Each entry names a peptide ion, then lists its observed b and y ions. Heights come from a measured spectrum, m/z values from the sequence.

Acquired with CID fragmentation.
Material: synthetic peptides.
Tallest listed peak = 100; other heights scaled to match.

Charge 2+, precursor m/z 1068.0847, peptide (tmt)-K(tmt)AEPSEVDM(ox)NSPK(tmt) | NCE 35
peak_mz:1314.731 | RelativeIntensity:100 | annotation:b8+; peak_mz:787.508 | RelativeIntensity:66 | annotation:b3+; peak_mz:473.328 | RelativeIntensity:40 | annotation:y2+; peak_mz:821.439 | RelativeIntensity:34 | annotation:y5+; peak_mz:1348.662 | RelativeIntensity:30 | annotation:y10+; peak_mz:587.428 | RelativeIntensity:26 | annotation:b1+;
peak_mz:658.465 | RelativeIntensity:18 | annotation:b2+; peak_mz:1100.635 | RelativeIntensity:17 | annotation:b6+; peak_mz:788.408 | RelativeIntensity:15 | annotation:b10++; peak_mz:971.593 | RelativeIntensity:11 | annotation:b5+; peak_mz:1199.704 | RelativeIntensity:11 | annotation:b7+; peak_mz:560.361 | RelativeIntensity:10 | annotation:y3+;
peak_mz:1548.741 | RelativeIntensity:10 | annotation:y12+; peak_mz:1662.841 | RelativeIntensity:10 | annotation:b11+; peak_mz:657.869 | RelativeIntensity:7 | annotation:b8++; peak_mz:936.466 | RelativeIntensity:7 | annotation:y6+; peak_mz:1575.809 | RelativeIntensity:7 | annotation:b10+; peak_mz:376.276 | RelativeIntensity:6 | annotation:y1+;
peak_mz:674.403 | RelativeIntensity:5 | annotation:y4+; peak_mz:1477.704 | RelativeIntensity:4 | annotation:y11+; peak_mz:831.924 | RelativeIntensity:3 | annotation:b11++; peak_mz:739.356 | RelativeIntensity:2 | annotation:y11++; peak_mz:884.561 | RelativeIntensity:2 | annotation:b4+; peak_mz:1461.766 | RelativeIntensity:2 | annotation:b9+;
peak_mz:600.355 | RelativeIntensity:1 | annotation:b7++; peak_mz:774.874 | RelativeIntensity:1 | annotation:y12++; peak_mz:880.451 | RelativeIntensity:1 | annotation:b12++; peak_mz:1035.534 | RelativeIntensity:1 | annotation:y7+; peak_mz:1164.577 | RelativeIntensity:1 | annotation:y8+

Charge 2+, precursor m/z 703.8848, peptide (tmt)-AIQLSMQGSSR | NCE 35
peak_mz:993.478 | RelativeIntensity:100 | annotation:y9+; peak_mz:1106.562 | RelativeIntensity:93 | annotation:y10+; peak_mz:542.350 | RelativeIntensity:91 | annotation:b3+; peak_mz:752.336 | RelativeIntensity:83 | annotation:y7+; peak_mz:301.207 | RelativeIntensity:75 | annotation:b1+; peak_mz:414.291 | RelativeIntensity:66 | annotation:b2+;
peak_mz:655.434 | RelativeIntensity:63 | annotation:b4+; peak_mz:865.420 | RelativeIntensity:63 | annotation:y8+; peak_mz:742.466 | RelativeIntensity:51 | annotation:b5+; peak_mz:1001.565 | RelativeIntensity:50 | annotation:b7+; peak_mz:665.304 | RelativeIntensity:35 | annotation:y6+; peak_mz:873.507 | RelativeIntensity:32 | annotation:b6+;
peak_mz:1232.651 | RelativeIntensity:21 | annotation:b10+; peak_mz:406.204 | RelativeIntensity:19 | annotation:y4+; peak_mz:1058.587 | RelativeIntensity:17 | annotation:b8+; peak_mz:1145.619 | RelativeIntensity:16 | annotation:b9+; peak_mz:534.263 | RelativeIntensity:15 | annotation:y5+; peak_mz:376.671 | RelativeIntensity:14 | annotation:y7++;
peak_mz:262.151 | RelativeIntensity:6 | annotation:y2+; peak_mz:349.183 | RelativeIntensity:5 | annotation:y3+; peak_mz:433.213 | RelativeIntensity:3 | annotation:y8++; peak_mz:333.155 | RelativeIntensity:2 | annotation:y6++; peak_mz:553.785 | RelativeIntensity:1 | annotation:y10++

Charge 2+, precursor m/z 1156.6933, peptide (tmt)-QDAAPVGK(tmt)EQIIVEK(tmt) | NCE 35
peak_mz:920.569 | RelativeIntensity:100 | annotation:y13++; peak_mz:1698.057 | RelativeIntensity:66 | annotation:y11+; peak_mz:849.532 | RelativeIntensity:53 | annotation:y11++; peak_mz:473.256 | RelativeIntensity:46 | annotation:b2+; peak_mz:615.330 | RelativeIntensity:39 | annotation:b4+; peak_mz:1840.131 | RelativeIntensity:29 | annotation:y13+;
peak_mz:1501.935 | RelativeIntensity:26 | annotation:y9+; peak_mz:1937.111 | RelativeIntensity:23 | annotation:b14+; peak_mz:544.293 | RelativeIntensity:22 | annotation:b3+; peak_mz:969.059 | RelativeIntensity:22 | annotation:b14++; peak_mz:978.083 | RelativeIntensity:21 | annotation:y14++; peak_mz:1808.068 | RelativeIntensity:19 | annotation:b13+;
peak_mz:855.004 | RelativeIntensity:18 | annotation:b12++; peak_mz:1709.000 | RelativeIntensity:18 | annotation:b12+; peak_mz:376.276 | RelativeIntensity:16 | annotation:y1+; peak_mz:1087.656 | RelativeIntensity:16 | annotation:y7+; peak_mz:717.471 | RelativeIntensity:15 | annotation:y4+; peak_mz:904.538 | RelativeIntensity:15 | annotation:b13++;
peak_mz:811.451 | RelativeIntensity:14 | annotation:b6+; peak_mz:505.318 | RelativeIntensity:13 | annotation:y2+; peak_mz:1354.773 | RelativeIntensity:13 | annotation:b9+; peak_mz:1595.916 | RelativeIntensity:13 | annotation:b11+; peak_mz:604.387 | RelativeIntensity:12 | annotation:y3+; peak_mz:885.050 | RelativeIntensity:12 | annotation:y12++;
peak_mz:958.613 | RelativeIntensity:12 | annotation:y6+; peak_mz:1955.158 | RelativeIntensity:11 | annotation:y14+; peak_mz:798.461 | RelativeIntensity:9 | annotation:b11++; peak_mz:1482.832 | RelativeIntensity:9 | annotation:b10+; peak_mz:1225.730 | RelativeIntensity:8 | annotation:b8+; peak_mz:1769.094 | RelativeIntensity:7 | annotation:y12+;
peak_mz:741.919 | RelativeIntensity:6 | annotation:b10++; peak_mz:751.471 | RelativeIntensity:6 | annotation:y9++; peak_mz:830.555 | RelativeIntensity:6 | annotation:y5+; peak_mz:868.473 | RelativeIntensity:5 | annotation:b7+; peak_mz:712.383 | RelativeIntensity:4 | annotation:b5+; peak_mz:722.961 | RelativeIntensity:4 | annotation:y8++;
peak_mz:1444.914 | RelativeIntensity:4 | annotation:y8+; peak_mz:358.229 | RelativeIntensity:3 | annotation:b1+; peak_mz:801.006 | RelativeIntensity:1 | annotation:y10++; peak_mz:1601.004 | RelativeIntensity:1 | annotation:y10+

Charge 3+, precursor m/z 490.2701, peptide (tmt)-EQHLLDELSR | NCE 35
peak_mz:312.669 | RelativeIntensity:100 | annotation:b3++; peak_mz:732.389 | RelativeIntensity:93 | annotation:y6+; peak_mz:624.330 | RelativeIntensity:67 | annotation:b3+; peak_mz:619.305 | RelativeIntensity:65 | annotation:y5+; peak_mz:369.211 | RelativeIntensity:64 | annotation:b4++; peak_mz:359.213 | RelativeIntensity:25 | annotation:b1+;
peak_mz:504.278 | RelativeIntensity:22 | annotation:y4+; peak_mz:425.753 | RelativeIntensity:18 | annotation:b5++; peak_mz:483.266 | RelativeIntensity:17 | annotation:b6++; peak_mz:845.473 | RelativeIntensity:17 | annotation:y7+; peak_mz:547.788 | RelativeIntensity:14 | annotation:b7++; peak_mz:375.235 | RelativeIntensity:9 | annotation:y3+;
peak_mz:555.799 | RelativeIntensity:6 | annotation:y9++; peak_mz:423.240 | RelativeIntensity:4 | annotation:y7++; peak_mz:604.330 | RelativeIntensity:4 | annotation:b8++; peak_mz:262.151 | RelativeIntensity:3 | annotation:y2+; peak_mz:737.414 | RelativeIntensity:3 | annotation:b4+; peak_mz:175.119 | RelativeIntensity:2 | annotation:y1+;
peak_mz:647.846 | RelativeIntensity:1 | annotation:b9++

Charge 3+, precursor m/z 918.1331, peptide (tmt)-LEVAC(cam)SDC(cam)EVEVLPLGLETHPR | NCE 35
peak_mz:1019.563 | RelativeIntensity:100 | annotation:y9+; peak_mz:510.278 | RelativeIntensity:25 | annotation:y4+; peak_mz:1132.647 | RelativeIntensity:22 | annotation:y10+; peak_mz:642.402 | RelativeIntensity:18 | annotation:b4+; peak_mz:802.433 | RelativeIntensity:18 | annotation:b5+; peak_mz:571.365 | RelativeIntensity:15 | annotation:b3+;
peak_mz:809.426 | RelativeIntensity:15 | annotation:y7+; peak_mz:1293.565 | RelativeIntensity:15 | annotation:b9+; peak_mz:1004.492 | RelativeIntensity:14 | annotation:b7+; peak_mz:1733.829 | RelativeIntensity:11 | annotation:b13+; peak_mz:1231.716 | RelativeIntensity:10 | annotation:y11+; peak_mz:566.827 | RelativeIntensity:8 | annotation:y10++;
peak_mz:752.405 | RelativeIntensity:8 | annotation:y6+; peak_mz:889.465 | RelativeIntensity:8 | annotation:b6+; peak_mz:1360.758 | RelativeIntensity:8 | annotation:y12+; peak_mz:639.321 | RelativeIntensity:7 | annotation:y5+; peak_mz:874.954 | RelativeIntensity:7 | annotation:y15++; peak_mz:1164.523 | RelativeIntensity:7 | annotation:b8+;
peak_mz:472.297 | RelativeIntensity:6 | annotation:b2+; peak_mz:1392.634 | RelativeIntensity:5 | annotation:b10+; peak_mz:1620.745 | RelativeIntensity:5 | annotation:b12+; peak_mz:616.362 | RelativeIntensity:4 | annotation:y11++; peak_mz:730.417 | RelativeIntensity:4 | annotation:y13++; peak_mz:1521.676 | RelativeIntensity:4 | annotation:b11+;
peak_mz:272.172 | RelativeIntensity:3 | annotation:y2+; peak_mz:343.254 | RelativeIntensity:3 | annotation:b1+; peak_mz:376.706 | RelativeIntensity:3 | annotation:y6++; peak_mz:680.883 | RelativeIntensity:3 | annotation:y12++; peak_mz:409.231 | RelativeIntensity:2 | annotation:y3+; peak_mz:1141.051 | RelativeIntensity:2 | annotation:y20++;
peak_mz:1459.827 | RelativeIntensity:2 | annotation:y13+; peak_mz:405.217 | RelativeIntensity:1 | annotation:y7++; peak_mz:794.938 | RelativeIntensity:1 | annotation:y14++; peak_mz:922.510 | RelativeIntensity:1 | annotation:y8+; peak_mz:932.467 | RelativeIntensity:1 | annotation:y16++; peak_mz:975.983 | RelativeIntensity:1 | annotation:y17++

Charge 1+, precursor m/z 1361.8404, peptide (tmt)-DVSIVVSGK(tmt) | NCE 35
peak_mz:1017.651 | RelativeIntensity:100 | annotation:y8+; peak_mz:743.450 | RelativeIntensity:78 | annotation:b5+; peak_mz:842.518 | RelativeIntensity:59 | annotation:b6+; peak_mz:644.382 | RelativeIntensity:36 | annotation:b4+; peak_mz:619.398 | RelativeIntensity:33 | annotation:y4+; peak_mz:718.466 | RelativeIntensity:27 | annotation:y5+;
peak_mz:929.551 | RelativeIntensity:24 | annotation:b7+; peak_mz:520.329 | RelativeIntensity:21 | annotation:y3+; peak_mz:531.298 | RelativeIntensity:20 | annotation:b3+; peak_mz:918.582 | RelativeIntensity:20 | annotation:y7+; peak_mz:831.550 | RelativeIntensity:12 | annotation:y6+; peak_mz:986.572 | RelativeIntensity:12 | annotation:b8+;
peak_mz:433.297 | RelativeIntensity:11 | annotation:y2+; peak_mz:444.266 | RelativeIntensity:8 | annotation:b2+

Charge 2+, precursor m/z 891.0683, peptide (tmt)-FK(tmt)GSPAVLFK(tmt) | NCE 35
peak_mz:523.344 | RelativeIntensity:100 | annotation:y2+; peak_mz:1145.708 | RelativeIntensity:92 | annotation:b7+; peak_mz:1047.640 | RelativeIntensity:85 | annotation:y8+; peak_mz:636.428 | RelativeIntensity:80 | annotation:y3+; peak_mz:1258.792 | RelativeIntensity:76 | annotation:b8+; peak_mz:376.276 | RelativeIntensity:70 | annotation:y1+;
peak_mz:903.586 | RelativeIntensity:64 | annotation:y6+; peak_mz:734.497 | RelativeIntensity:61 | annotation:b2+; peak_mz:1405.861 | RelativeIntensity:58 | annotation:b9+; peak_mz:702.953 | RelativeIntensity:54 | annotation:y9++; peak_mz:1046.640 | RelativeIntensity:48 | annotation:b6+; peak_mz:629.900 | RelativeIntensity:44 | annotation:b8++;
peak_mz:735.497 | RelativeIntensity:44 | annotation:y4+; peak_mz:573.358 | RelativeIntensity:42 | annotation:b7++; peak_mz:703.434 | RelativeIntensity:37 | annotation:b9++; peak_mz:878.550 | RelativeIntensity:35 | annotation:b4+; peak_mz:791.518 | RelativeIntensity:29 | annotation:b3+; peak_mz:1404.898 | RelativeIntensity:28 | annotation:y9+;
peak_mz:377.239 | RelativeIntensity:23 | annotation:b1+; peak_mz:524.324 | RelativeIntensity:22 | annotation:y8++; peak_mz:990.619 | RelativeIntensity:21 | annotation:y7+; peak_mz:806.534 | RelativeIntensity:7 | annotation:y5+; peak_mz:975.603 | RelativeIntensity:3 | annotation:b5+; peak_mz:488.305 | RelativeIntensity:2 | annotation:b5++

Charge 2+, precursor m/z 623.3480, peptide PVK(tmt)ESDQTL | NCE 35
peak_mz:557.801 | RelativeIntensity:100 | annotation:b8++; peak_mz:554.386 | RelativeIntensity:64 | annotation:b3+; peak_mz:885.488 | RelativeIntensity:64 | annotation:b6+; peak_mz:507.277 | RelativeIntensity:62 | annotation:b7++; peak_mz:683.429 | RelativeIntensity:61 | annotation:b4+; peak_mz:443.248 | RelativeIntensity:54 | annotation:b6++;
peak_mz:574.822 | RelativeIntensity:28 | annotation:y8++; peak_mz:1049.568 | RelativeIntensity:28 | annotation:y7+; peak_mz:770.461 | RelativeIntensity:23 | annotation:b5+; peak_mz:1013.547 | RelativeIntensity:18 | annotation:b7+; peak_mz:692.310 | RelativeIntensity:16 | annotation:y6+; peak_mz:361.208 | RelativeIntensity:10 | annotation:y3+;
peak_mz:342.218 | RelativeIntensity:8 | annotation:b4++; peak_mz:476.235 | RelativeIntensity:8 | annotation:y4+; peak_mz:525.287 | RelativeIntensity:8 | annotation:y7++; peak_mz:233.150 | RelativeIntensity:7 | annotation:y2+; peak_mz:385.734 | RelativeIntensity:7 | annotation:b5++; peak_mz:197.128 | RelativeIntensity:5 | annotation:b2+;
peak_mz:563.267 | RelativeIntensity:5 | annotation:y5+

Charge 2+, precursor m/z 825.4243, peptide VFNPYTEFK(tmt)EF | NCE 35
peak_mz:742.885 | RelativeIntensity:100 | annotation:b10++; peak_mz:645.334 | RelativeIntensity:26 | annotation:y8++; peak_mz:702.356 | RelativeIntensity:25 | annotation:y9++; peak_mz:1289.661 | RelativeIntensity:14 | annotation:y8+; peak_mz:678.363 | RelativeIntensity:12 | annotation:b9++; peak_mz:799.455 | RelativeIntensity:9 | annotation:y4+;
peak_mz:652.387 | RelativeIntensity:6 | annotation:y3+; peak_mz:928.498 | RelativeIntensity:6 | annotation:y5+; peak_mz:1029.545 | RelativeIntensity:6 | annotation:y6+; peak_mz:361.187 | RelativeIntensity:3 | annotation:b3+; peak_mz:621.303 | RelativeIntensity:2 | annotation:b5+; peak_mz:722.351 | RelativeIntensity:2 | annotation:b6+;
peak_mz:851.393 | RelativeIntensity:2 | annotation:b7+; peak_mz:998.462 | RelativeIntensity:2 | annotation:b8+; peak_mz:1403.704 | RelativeIntensity:2 | annotation:y9+; peak_mz:458.240 | RelativeIntensity:1 | annotation:b4+; peak_mz:596.808 | RelativeIntensity:1 | annotation:y7++; peak_mz:775.890 | RelativeIntensity:1 | annotation:y10++;
peak_mz:1192.609 | RelativeIntensity:1 | annotation:y7+; peak_mz:1355.720 | RelativeIntensity:1 | annotation:b9+

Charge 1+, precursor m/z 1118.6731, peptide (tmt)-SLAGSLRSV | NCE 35
peak_mz:914.562 | RelativeIntensity:100 | annotation:b7+; peak_mz:1001.594 | RelativeIntensity:59 | annotation:b8+; peak_mz:758.461 | RelativeIntensity:53 | annotation:b6+; peak_mz:645.377 | RelativeIntensity:44 | annotation:b5+; peak_mz:501.323 | RelativeIntensity:34 | annotation:b3+; peak_mz:558.345 | RelativeIntensity:21 | annotation:b4+;
peak_mz:802.478 | RelativeIntensity:19 | annotation:y8+; peak_mz:430.286 | RelativeIntensity:18 | annotation:b2+; peak_mz:689.394 | RelativeIntensity:11 | annotation:y7+; peak_mz:618.357 | RelativeIntensity:9 | annotation:y6+; peak_mz:474.303 | RelativeIntensity:8 | annotation:y4+; peak_mz:317.202 | RelativeIntensity:3 | annotation:b1+;
peak_mz:561.336 | RelativeIntensity:2 | annotation:y5+; peak_mz:361.219 | RelativeIntensity:1 | annotation:y3+